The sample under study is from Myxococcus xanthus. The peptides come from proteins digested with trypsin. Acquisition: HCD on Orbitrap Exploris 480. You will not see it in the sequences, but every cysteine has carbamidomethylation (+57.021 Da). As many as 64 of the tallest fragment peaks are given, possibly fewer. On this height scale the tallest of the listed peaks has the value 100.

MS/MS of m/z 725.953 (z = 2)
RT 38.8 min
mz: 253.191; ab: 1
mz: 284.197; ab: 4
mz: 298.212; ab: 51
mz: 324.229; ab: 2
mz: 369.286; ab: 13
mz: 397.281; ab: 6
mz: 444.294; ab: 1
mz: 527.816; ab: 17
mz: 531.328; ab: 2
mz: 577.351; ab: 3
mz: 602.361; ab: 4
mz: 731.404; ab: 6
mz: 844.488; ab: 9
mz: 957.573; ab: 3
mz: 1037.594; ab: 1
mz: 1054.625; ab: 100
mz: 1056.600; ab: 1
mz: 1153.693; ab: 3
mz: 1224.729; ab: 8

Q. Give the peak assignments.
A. y4 at 444.29 | y5 +S at 531.33 | y6 +A at 602.36 | y7 +E at 731.40 | y8 +L at 844.49 | y9 +I at 957.57 | y10 +P at 1054.63 | y10²⁺ at 527.82 | y11 +V at 1153.69 | y11²⁺ at 577.35 | y12 +A at 1224.73 | b3 +LLA at 298.21 | b4 +V at 397.28 | y10-NH3 at 1037.59 | a4 at 369.29 | int(LAV) at 284.20 | int(PIL) at 324.23

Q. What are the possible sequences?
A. LLAVPILEASGLVR (firm)

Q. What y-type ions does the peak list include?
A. y4, y5, y6, y7, y8, y9, y10, y11 and y12.

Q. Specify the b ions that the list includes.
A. b3 and b4.

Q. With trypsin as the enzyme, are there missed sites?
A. Missed sites: 0.